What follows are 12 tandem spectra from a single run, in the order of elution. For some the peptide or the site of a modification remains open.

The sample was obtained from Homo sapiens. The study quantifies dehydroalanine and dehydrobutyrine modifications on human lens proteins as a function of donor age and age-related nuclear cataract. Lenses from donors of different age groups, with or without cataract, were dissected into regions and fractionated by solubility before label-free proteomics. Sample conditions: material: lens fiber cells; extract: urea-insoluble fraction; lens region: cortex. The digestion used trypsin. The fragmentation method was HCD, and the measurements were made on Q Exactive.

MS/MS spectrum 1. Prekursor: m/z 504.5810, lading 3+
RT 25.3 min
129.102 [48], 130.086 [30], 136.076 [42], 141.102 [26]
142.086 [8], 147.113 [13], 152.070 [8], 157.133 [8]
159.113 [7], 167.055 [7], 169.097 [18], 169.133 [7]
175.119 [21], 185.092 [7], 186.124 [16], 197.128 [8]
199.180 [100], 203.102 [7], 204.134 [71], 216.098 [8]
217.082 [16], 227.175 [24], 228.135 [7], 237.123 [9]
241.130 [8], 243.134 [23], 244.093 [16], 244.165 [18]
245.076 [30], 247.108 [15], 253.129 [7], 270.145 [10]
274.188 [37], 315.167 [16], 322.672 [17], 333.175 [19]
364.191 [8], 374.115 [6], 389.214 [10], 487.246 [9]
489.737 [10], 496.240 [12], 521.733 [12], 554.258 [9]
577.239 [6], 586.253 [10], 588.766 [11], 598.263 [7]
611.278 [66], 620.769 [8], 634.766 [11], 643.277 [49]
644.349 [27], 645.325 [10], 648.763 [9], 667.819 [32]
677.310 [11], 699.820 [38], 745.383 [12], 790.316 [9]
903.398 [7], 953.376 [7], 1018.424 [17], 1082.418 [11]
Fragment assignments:
147.11,y1
333.18,y2
496.24,y3
521.73,y7++
586.25,y8++
643.28,y9++
699.82,y10++
227.18,b2
129.10,y1-H2O
130.09,y1-NH3
315.17,y2-H2O
489.74,y7-CH4SO++
554.26,y8-CH4SO++
611.28,y9-CH4SO++
634.77,y9-NH3++
667.82,y10-CH4SO++
199.18,a2
136.08,imm Y
Possible peptides:
  ILNEM[Oxidation]RDQYE[Carbamidomethyl]K, fair
Measured neutral mass: 1510.721 Da

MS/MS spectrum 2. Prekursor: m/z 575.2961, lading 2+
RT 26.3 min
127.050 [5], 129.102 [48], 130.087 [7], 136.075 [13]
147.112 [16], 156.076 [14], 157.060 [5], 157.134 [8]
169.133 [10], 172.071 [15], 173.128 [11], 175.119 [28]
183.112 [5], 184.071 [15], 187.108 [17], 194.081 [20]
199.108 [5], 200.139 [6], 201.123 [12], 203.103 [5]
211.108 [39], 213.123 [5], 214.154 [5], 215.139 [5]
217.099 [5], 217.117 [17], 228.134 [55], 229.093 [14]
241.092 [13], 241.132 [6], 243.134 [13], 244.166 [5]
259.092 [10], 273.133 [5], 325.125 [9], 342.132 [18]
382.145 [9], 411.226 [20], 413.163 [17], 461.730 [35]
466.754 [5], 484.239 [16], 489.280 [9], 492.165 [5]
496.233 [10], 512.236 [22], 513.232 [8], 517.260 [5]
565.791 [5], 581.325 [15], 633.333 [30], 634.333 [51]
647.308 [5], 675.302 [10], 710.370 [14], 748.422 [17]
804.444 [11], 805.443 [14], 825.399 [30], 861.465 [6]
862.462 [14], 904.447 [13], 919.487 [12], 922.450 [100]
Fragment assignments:
147.11,y1
411.23,y3
581.33,y5
710.37,y6
825.40,y7
922.45,y8
461.73,y8++
228.13,b2
129.10,y1-H2O
130.09,y1-NH3
904.45,y8-H2O
211.11,b2-NH3
200.14,a2
342.13,internal PN[Deamidated]E
413.16,internal PN[Deamidated]EA
512.24,internal PN[Deamidated]EAV
675.30,internal PN[Deamidated]EAVY
136.08,imm Y
Possible peptides:
  VQPN[Deamidated]EAVYTK, firm
Calculated mass: 1148.5714 Da
Precursor error: +5.5 ppm
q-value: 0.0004
Measured neutral mass: 1148.578 Da

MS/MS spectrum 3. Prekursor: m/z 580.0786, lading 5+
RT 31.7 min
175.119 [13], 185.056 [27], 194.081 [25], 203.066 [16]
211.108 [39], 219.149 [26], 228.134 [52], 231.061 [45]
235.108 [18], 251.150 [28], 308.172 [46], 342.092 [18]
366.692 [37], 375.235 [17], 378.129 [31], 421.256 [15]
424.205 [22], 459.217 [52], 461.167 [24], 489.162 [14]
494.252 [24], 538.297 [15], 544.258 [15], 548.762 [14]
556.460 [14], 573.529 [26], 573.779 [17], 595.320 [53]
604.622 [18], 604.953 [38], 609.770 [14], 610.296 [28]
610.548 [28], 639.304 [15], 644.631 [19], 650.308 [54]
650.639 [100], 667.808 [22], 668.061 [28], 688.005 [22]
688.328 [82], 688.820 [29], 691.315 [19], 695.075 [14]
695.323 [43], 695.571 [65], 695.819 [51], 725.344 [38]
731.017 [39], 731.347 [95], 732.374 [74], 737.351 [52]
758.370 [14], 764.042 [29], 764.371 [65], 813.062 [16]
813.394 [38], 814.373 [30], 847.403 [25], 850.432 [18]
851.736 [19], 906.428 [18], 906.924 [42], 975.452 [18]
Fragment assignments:
175.12,y1
375.24,y3
538.30,y4
595.32,y5
732.37,y6
366.69,y6++
847.40,y7
424.21,y7++
688.33,y11++
459.22,y11+++
814.37,y13++
906.92,y15++
604.95,y15+++
975.45,y16++
650.64,y16+++
731.35,y18+++
764.37,y19+++
813.39,y20+++
851.74,y21+++
228.13,b2
211.11,b2-NH3
203.07,internal DD-CO
231.06,internal DD
251.15,internal IH
308.17,internal IHG
378.13,internal DDF
Possible peptides:
  VQDDFVEIHGKHN[Deamidated]ERQDDHGYISR via the M+1 peak, good
Calculated mass: 2894.3332 Da
Measured neutral mass: 2895.357 Da (M+1 peak)

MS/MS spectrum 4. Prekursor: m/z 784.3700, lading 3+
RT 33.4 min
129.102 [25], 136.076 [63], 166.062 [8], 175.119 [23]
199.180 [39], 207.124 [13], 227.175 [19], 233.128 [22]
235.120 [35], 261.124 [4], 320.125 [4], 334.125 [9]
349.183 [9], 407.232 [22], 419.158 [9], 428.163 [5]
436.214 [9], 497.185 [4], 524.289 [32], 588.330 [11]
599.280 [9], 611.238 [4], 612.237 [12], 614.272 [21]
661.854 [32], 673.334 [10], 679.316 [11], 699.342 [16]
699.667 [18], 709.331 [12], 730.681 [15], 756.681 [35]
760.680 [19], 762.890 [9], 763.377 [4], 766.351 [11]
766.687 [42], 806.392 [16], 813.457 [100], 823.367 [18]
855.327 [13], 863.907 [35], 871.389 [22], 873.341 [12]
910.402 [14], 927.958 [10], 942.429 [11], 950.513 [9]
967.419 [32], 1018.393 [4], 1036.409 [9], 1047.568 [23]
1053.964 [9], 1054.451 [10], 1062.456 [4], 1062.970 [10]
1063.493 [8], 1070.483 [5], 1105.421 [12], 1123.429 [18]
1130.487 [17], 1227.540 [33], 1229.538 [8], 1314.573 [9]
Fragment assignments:
175.12,y1
349.18,y3
599.28,y5
871.39,y8
942.43,y9
1070.48,y10
1062.46,y20++
227.18,b2
709.33,y6-H2O
766.35,y7-H2O
199.18,a2
136.08,imm Y
Possible peptides:
  LLEGEDAHLSSQQASGQSYSSR via the M+1 peak, fair
  LLEGEDAHLSSQ[Deamidated]QASGQSYSSR, speculative
A deamidated peptide is hard to tell from a heavier isotope of the unmodified one.
Measured neutral mass: 2350.088 Da (M+1 peak)

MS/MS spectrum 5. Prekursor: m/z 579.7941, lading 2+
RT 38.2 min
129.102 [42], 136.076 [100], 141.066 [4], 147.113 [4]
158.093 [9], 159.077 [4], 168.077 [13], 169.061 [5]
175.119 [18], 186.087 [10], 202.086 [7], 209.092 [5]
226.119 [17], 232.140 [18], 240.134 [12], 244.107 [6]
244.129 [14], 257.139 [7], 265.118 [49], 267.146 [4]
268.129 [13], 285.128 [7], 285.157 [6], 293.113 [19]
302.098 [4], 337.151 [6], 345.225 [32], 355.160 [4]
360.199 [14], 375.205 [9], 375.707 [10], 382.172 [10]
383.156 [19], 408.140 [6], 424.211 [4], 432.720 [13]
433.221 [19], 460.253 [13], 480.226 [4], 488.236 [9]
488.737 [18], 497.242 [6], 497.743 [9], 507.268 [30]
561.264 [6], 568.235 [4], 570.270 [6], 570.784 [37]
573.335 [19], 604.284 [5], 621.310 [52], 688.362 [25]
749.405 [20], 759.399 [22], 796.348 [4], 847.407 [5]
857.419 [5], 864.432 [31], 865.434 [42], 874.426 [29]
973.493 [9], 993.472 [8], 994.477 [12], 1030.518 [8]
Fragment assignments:
175.12,y1
345.23,y3
460.25,y4
573.34,y5
688.36,y6
759.40,y7
874.43,y8
973.49,y9
1030.52,y10
186.09,b2
285.16,b3
168.08,b2-H2O
169.06,b2-NH3
267.15,b3-H2O
268.13,b3-NH3
382.17,b4-H2O
383.16,b4-NH3
568.24,b6-H2O
796.35,b8-H2O
158.09,a2
570.78,precursor-H2O++
302.10,internal DAD
Possible peptides:
  QGVDADIN[Deamidated]GLR, firm
Calculated mass: 1157.5677 Da
Precursor error: +5.2 ppm
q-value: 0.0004
Measured neutral mass: 1157.574 Da

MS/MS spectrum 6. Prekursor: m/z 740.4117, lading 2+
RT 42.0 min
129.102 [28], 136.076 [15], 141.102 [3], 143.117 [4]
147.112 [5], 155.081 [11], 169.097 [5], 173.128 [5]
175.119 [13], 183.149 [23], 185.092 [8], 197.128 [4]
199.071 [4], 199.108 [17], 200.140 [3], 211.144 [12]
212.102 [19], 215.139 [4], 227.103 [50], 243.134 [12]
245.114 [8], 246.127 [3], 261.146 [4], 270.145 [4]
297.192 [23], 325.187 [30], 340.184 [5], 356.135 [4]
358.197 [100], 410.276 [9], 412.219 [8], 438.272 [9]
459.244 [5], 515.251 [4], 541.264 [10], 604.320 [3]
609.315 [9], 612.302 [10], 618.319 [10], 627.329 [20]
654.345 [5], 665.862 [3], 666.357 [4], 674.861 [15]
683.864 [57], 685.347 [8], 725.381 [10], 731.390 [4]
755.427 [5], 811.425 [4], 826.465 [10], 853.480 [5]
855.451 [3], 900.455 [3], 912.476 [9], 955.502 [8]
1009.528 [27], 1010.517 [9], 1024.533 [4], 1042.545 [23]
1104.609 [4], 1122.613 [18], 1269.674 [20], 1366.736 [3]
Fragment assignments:
261.15,y2
358.20,y3
459.24,y4
627.33,y6
755.43,y7
826.47,y8
955.50,y9
1042.55,y10
1269.67,y13
1366.74,y14
683.86,y14++
211.14,b2
325.19,b4
438.27,b5
654.35,b7
725.38,b8
853.48,b9
1122.61,b12
674.86,b14++
243.13,y2-H2O
340.18,y3-H2O
609.32,y6-H2O
1024.53,y10-H2O
1104.61,b12-H2O
665.86,b14-H2O++
183.15,a2
297.19,a4
410.28,a5
731.39,precursor-H2O++
141.10,internal PA-CO
155.08,internal PG
169.10,internal PA
199.11,internal TP
200.14,internal AK
212.10,internal PGG
227.10,internal PE
270.15,internal PAT
412.22,internal PGGLS
541.26,internal PGGLSE
666.36,b14-H2O++ isotope
Possible peptides:
  IPGGLSEAKPATPEI, firm
Calculated mass: 1478.7981 Da
Precursor error: +7.3 ppm
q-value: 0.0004
Measured neutral mass: 1478.809 Da

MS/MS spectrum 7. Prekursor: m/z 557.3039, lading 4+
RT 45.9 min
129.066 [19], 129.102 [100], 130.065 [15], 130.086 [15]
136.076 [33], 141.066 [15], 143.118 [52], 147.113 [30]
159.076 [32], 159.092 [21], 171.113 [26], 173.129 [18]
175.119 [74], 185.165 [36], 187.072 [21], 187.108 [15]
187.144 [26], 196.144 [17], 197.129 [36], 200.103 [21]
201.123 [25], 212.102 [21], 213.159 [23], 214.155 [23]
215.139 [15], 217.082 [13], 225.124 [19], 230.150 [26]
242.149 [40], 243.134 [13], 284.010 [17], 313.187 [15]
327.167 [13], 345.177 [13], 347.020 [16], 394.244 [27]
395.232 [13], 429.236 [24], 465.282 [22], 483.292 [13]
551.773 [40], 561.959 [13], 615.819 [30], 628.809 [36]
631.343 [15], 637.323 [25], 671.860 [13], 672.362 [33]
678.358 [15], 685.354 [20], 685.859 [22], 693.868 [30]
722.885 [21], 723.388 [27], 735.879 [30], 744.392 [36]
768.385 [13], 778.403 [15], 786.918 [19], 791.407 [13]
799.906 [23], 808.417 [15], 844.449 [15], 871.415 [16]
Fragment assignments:
175.12,y1
631.34,y4
551.77,y8++
637.32,y9++
693.87,y10++
744.39,y11++
808.42,y12++
242.15,b2
313.19,b3
483.29,b5
628.81,y9-NH3++
685.35,y10-NH3++
735.88,y11-NH3++
799.91,y12-NH3++
225.12,b2-NH3
394.24,b4-H2O
395.23,b4-NH3
465.28,b5-H2O
214.16,a2
136.08,imm Y
685.86,y10-NH3++ isotope
Possible peptides:
  QLAVAQQTLK[Carbamyl]NELDRYHR, good
Calculated mass: 2225.1665 Da
Precursor error: +9.0 ppm
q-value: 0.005
Measured neutral mass: 2225.186 Da

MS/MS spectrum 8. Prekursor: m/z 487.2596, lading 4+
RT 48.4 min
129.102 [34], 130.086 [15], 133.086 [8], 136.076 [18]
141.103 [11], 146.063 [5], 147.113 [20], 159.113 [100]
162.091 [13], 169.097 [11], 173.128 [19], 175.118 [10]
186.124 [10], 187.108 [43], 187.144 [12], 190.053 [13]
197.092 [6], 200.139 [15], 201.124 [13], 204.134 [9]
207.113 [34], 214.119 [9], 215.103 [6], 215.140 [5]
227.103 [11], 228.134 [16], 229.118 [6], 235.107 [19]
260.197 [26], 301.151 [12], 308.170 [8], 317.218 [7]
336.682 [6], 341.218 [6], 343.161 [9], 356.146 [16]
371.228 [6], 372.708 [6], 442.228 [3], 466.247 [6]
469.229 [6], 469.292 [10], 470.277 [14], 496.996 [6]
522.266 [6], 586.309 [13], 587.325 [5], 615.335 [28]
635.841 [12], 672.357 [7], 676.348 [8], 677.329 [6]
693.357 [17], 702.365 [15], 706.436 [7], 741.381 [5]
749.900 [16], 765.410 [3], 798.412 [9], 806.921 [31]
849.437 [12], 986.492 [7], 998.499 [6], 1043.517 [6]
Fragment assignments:
147.11,y1
260.20,y2
615.34,y5
308.17,y5++
702.37,y6
849.44,y7
1043.52,y8
522.27,y8++
586.31,y9++
635.84,y10++
693.36,y11++
749.90,y12++
806.92,y13++
235.11,b2
129.10,y1-H2O
130.09,y1-NH3
371.23,y3-H2O
741.38,y12-NH3++
798.41,y13-NH3++
207.11,a2
301.15,internal SVN
343.16,internal NLD
356.15,internal PEE
442.23,internal VNLD
469.23,internal PEEL
Possible peptides:
  FSVNLDVKH[Carbamidomethyl]FSPEELK, fair
  FSVNLDVK[Carbamidomethyl]HFSPEELK, speculative
Too few site-determining ions to place the modification firmly.
Measured neutral mass: 1945.009 Da

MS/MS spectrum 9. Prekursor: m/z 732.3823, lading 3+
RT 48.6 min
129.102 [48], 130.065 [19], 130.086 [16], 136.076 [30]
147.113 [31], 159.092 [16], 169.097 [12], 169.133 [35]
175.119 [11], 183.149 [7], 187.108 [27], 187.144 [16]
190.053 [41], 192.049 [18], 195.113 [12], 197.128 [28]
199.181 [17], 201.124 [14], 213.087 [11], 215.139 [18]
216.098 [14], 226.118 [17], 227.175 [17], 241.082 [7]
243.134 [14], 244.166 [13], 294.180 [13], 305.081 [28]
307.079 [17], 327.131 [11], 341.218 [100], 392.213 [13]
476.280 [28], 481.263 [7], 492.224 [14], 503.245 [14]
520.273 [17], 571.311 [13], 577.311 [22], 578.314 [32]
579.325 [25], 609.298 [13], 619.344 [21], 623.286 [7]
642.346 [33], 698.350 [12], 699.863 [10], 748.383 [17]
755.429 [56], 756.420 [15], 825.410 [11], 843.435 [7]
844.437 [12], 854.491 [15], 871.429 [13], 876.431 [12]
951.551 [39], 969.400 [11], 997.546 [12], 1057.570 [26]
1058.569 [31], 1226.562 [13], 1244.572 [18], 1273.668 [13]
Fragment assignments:
147.11,y1
244.17,y2
341.22,y3
571.31,y5
642.35,y6
755.43,y7
854.49,y8
951.55,y9
476.28,y9++
1244.57,b10
129.10,y1-H2O
130.09,y1-NH3
226.12,b2-H2O
1226.56,b10-H2O
159.09,imm W
Possible peptides:
  DKQW[Oxidation]HLEGSFPVLATEPPK, speculative
  DKQWH[Oxidation]LEGSFPVLATEPPK, speculative
Too few site-determining ions to place the modification firmly.
Measured neutral mass: 2194.125 Da

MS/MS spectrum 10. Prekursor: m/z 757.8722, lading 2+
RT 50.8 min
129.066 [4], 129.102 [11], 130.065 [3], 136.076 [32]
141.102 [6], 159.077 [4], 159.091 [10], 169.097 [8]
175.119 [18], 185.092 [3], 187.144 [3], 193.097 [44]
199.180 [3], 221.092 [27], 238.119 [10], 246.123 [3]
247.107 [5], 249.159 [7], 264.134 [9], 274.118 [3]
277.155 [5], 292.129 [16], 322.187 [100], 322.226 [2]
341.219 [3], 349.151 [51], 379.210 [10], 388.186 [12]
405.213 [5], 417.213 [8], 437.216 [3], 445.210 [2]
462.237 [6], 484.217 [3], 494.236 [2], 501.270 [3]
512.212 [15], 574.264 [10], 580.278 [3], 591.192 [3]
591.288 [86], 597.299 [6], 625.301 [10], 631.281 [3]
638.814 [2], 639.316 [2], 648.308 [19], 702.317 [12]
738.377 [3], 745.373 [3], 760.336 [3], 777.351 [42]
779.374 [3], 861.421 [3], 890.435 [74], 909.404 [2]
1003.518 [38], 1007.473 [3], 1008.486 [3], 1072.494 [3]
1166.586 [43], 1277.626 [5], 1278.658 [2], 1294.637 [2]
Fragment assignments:
175.12,y1
322.19,y2
437.22,y3
494.24,y4
591.29,y5
777.35,y6
890.44,y7
1003.52,y8
1166.59,y9
1294.64,y10
221.09,b2
349.15,b3
512.21,b4
625.30,b5
738.38,b6
574.26,y5-NH3
760.34,y6-NH3
1277.63,y10-NH3
638.81,y10-H2O++
639.32,y10-NH3++
193.10,a2
484.22,a4
597.30,a5
249.16,internal YL-CO
264.13,internal YQ-CO
277.16,internal YL
292.13,internal YQ
405.21,internal QYL
136.08,imm Y
Possible peptides:
  GYQYLLE[Carbamidomethyl]PGDFR, fair
Measured neutral mass: 1513.730 Da

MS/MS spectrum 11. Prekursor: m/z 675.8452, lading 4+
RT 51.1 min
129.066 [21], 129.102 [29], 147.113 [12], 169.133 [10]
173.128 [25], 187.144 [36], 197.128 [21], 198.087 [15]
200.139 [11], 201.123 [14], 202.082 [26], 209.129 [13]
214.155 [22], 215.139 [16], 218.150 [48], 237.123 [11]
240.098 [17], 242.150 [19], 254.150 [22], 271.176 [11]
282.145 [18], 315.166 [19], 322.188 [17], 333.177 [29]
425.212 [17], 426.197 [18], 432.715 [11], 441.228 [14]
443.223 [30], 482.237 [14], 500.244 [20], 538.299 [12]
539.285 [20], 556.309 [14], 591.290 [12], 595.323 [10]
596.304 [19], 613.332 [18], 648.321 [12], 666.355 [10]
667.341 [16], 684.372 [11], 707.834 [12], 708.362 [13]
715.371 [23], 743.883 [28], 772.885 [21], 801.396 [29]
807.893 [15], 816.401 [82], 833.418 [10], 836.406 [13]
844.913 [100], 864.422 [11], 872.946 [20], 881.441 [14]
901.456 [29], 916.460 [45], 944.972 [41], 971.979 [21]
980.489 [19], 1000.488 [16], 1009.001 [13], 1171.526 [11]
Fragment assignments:
147.11,y1
218.15,y2
333.18,y3
708.36,y12++
743.88,y13++
801.40,y14++
844.91,y15++
901.46,y16++
944.97,y17++
1009.00,y18++
242.15,b2
443.22,b4
556.31,b5
684.37,b6
129.10,y1-H2O
200.14,y2-H2O
201.12,y2-NH3
315.17,y3-H2O
836.41,y15-NH3++
1000.49,y18-NH3++
425.21,b4-H2O
426.20,b4-NH3
538.30,b5-H2O
539.29,b5-NH3
666.36,b6-H2O
667.34,b6-NH3
881.44,b8-H2O
214.16,a2
202.08,internal SN
Possible peptides:
  QISNLQQSISDAEQRGENALK[Carbamidomethyl]DAK, tentative
  QISNLQQSISDAEQRGE[Carbamidomethyl]NALKDAK, speculative
  QISNLQQSISDAE[Carbamidomethyl]QRGENALKDAK, speculative
Too few site-determining ions to place the modification firmly.
Measured neutral mass: 2699.352 Da

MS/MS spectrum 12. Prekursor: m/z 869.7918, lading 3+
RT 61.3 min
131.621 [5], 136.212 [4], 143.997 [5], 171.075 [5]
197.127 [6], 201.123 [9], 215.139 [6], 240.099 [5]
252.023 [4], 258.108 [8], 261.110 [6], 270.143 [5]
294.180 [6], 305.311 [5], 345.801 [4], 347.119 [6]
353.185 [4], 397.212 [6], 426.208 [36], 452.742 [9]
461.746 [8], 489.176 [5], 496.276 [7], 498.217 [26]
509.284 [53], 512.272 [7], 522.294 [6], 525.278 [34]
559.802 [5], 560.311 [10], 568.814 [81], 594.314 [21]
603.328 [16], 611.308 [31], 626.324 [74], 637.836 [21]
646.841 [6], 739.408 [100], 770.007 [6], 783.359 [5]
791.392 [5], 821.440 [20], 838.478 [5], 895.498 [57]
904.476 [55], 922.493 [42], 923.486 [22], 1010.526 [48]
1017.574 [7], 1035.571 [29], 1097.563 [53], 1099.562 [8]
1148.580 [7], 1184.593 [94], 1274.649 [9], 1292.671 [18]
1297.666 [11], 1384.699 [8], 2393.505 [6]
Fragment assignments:
426.21,y4
525.28,y5
626.32,y6
739.41,y7
838.48,y8
895.50,y9
1010.53,y10
1097.56,y11
1184.59,y12
1297.67,y13
1384.70,y14
397.21,b4
496.28,b5
611.31,b6
821.44,b8
922.49,b9
1035.57,b10
904.48,b9-H2O
1292.67,b13-H2O
197.13,internal LT-H2O
201.12,internal SL
215.14,internal LT
347.12,internal SSDG
498.22,internal PADVD
Possible peptides:
  IPADVDPLTITSSLSSDGVLTVN[Ammonia-loss]GPR, fair
Measured neutral mass: 2606.354 Da